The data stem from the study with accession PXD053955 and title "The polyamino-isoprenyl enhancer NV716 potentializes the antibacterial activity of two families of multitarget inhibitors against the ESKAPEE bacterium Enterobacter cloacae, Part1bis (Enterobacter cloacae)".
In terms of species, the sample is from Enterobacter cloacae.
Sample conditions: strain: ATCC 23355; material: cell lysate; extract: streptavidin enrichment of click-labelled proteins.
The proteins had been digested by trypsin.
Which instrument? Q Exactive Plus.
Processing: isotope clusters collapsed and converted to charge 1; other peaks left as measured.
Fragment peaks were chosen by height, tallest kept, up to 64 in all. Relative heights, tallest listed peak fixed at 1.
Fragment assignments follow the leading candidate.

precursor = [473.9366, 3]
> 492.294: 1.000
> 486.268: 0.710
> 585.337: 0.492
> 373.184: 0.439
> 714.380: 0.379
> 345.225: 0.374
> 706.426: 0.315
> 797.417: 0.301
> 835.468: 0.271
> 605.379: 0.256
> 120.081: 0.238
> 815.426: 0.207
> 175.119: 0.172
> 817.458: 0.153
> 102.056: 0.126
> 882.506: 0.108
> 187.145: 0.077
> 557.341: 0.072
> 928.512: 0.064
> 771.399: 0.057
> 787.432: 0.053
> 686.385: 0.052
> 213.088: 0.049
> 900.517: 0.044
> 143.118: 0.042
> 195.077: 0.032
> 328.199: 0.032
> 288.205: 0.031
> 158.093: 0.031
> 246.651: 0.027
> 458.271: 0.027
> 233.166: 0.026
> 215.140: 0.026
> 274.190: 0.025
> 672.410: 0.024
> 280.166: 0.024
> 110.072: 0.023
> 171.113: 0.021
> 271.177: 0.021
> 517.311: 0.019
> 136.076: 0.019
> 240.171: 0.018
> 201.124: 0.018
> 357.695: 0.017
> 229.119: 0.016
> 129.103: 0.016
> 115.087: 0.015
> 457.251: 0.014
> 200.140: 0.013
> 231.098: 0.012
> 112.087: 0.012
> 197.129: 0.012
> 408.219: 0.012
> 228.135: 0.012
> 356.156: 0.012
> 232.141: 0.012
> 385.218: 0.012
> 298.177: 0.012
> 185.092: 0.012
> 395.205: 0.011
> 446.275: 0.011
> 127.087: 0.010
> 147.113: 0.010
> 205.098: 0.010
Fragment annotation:
  175.12 y1
  288.21 y2
  345.23 y3
  492.29 y4
  246.65 y4^2+
  605.38 y5
  706.43 y6
  835.47 y7
  373.18 b3
  486.27 b4
  585.34 b5
  714.38 b6
  357.70 b6^2+
  815.43 b7
  408.22 b7^2+
  928.51 b8
  158.09 y1-NH3
  271.18 y2-NH3
  328.20 y3-NH3
  817.46 y7-H2O
  356.16 b3-NH3
  797.42 b7-H2O
  458.27 a4
  557.34 a5
  686.39 a6
  787.43 a7
  900.52 a8
  143.12 GI-CO internal
  171.11 GI internal
  187.15 TL-CO internal
  197.13 TL-H2O internal
  201.12 DI-CO internal
  205.10 FG internal
  213.09 ET-H2O internal
  215.14 TL internal
  229.12 DI internal
  231.10 ET internal
  102.06 imm E
  112.09 imm R-NH3
  120.08 imm F
Likeliest peptide: RTDIVETLFGIR (prob. 99%)
Error: -0.1 ppm
Bond coverage: 9 of 11
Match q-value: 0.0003
Precursor neutral mass: 1418.788 Da